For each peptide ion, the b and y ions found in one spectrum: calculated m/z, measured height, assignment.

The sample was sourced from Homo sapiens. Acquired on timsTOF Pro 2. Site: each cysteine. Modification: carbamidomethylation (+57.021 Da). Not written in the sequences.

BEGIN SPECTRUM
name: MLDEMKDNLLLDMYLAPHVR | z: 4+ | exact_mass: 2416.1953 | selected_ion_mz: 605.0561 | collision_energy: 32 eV
m/z	Abundance [%]	ion
346.714	75	y6 2+
411.246	35	y3
428.245	23	y7 2+
508.299	100	y4
579.336	25	y5
620.242	11	b5
692.420	55	y6
855.484	21	y7
977.407	10	b8
986.524	61	y8
1072.515	22	b18 2+
1214.635	43	y10
END SPECTRUM

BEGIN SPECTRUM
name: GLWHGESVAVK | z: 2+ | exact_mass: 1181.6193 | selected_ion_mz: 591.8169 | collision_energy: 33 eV
m/z	Abundance [%]	ion
317.218	41	y3
357.192	36	b3
416.287	46	y4
494.251	11	b4
503.319	19	y5
551.273	22	b5
632.361	34	y6
680.315	27	b6
689.383	100	y7
767.347	12	b7
826.442	54	y8
866.416	38	b8
937.453	59	b9
1012.521	10	y9
1036.521	46	b10
END SPECTRUM

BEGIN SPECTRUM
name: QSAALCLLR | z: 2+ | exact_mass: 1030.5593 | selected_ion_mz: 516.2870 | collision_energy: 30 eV
m/z	Abundance [%]	ion
288.203	47	y2
358.172	54	b4
401.287	19	y3
561.318	100	y4
674.402	52	y5
745.439	55	y6
816.476	37	y7
903.508	36	y8
END SPECTRUM

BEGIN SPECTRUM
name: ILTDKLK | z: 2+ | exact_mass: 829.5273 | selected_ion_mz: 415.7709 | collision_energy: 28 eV
m/z	Abundance [%]	ion
227.175	8	b2
260.197	15	y2
328.223	4	b3
388.292	41	y3
443.250	9	b4
503.319	39	y4
571.345	40	b5
604.366	100	y5
684.429	7	b6
717.451	33	y6
END SPECTRUM

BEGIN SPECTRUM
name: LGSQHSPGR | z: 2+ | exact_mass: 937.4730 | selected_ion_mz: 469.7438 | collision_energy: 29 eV
m/z	Abundance [%]	ion
329.193	73	y3
416.225	86	y4
523.262	30	b5
553.284	100	y5
681.343	81	y6
764.369	34	b8
768.375	31	y7
825.396	31	y8
END SPECTRUM

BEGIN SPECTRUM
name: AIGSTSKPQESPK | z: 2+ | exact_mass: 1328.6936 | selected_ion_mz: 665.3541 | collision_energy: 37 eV
m/z	Abundance [%]	ion
244.166	77	y2
331.198	76	y3
460.240	44	y4
645.357	83	b7
685.352	62	y6
813.446	49	y7
870.468	100	b9
900.479	13	y8
1001.526	81	y9
1088.558	12	y10
1145.580	51	y11
END SPECTRUM

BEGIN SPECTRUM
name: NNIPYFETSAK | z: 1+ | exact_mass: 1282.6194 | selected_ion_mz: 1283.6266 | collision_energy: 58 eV
m/z	Abundance [%]	ion
342.177	13	b3
406.230	28	y4
535.272	93	y5
602.293	15	b5
682.341	28	y6
749.362	57	b6
878.404	57	b7
942.457	100	y8
979.452	32	b8
1055.541	31	y9
1066.484	65	b9
1137.521	15	b10
END SPECTRUM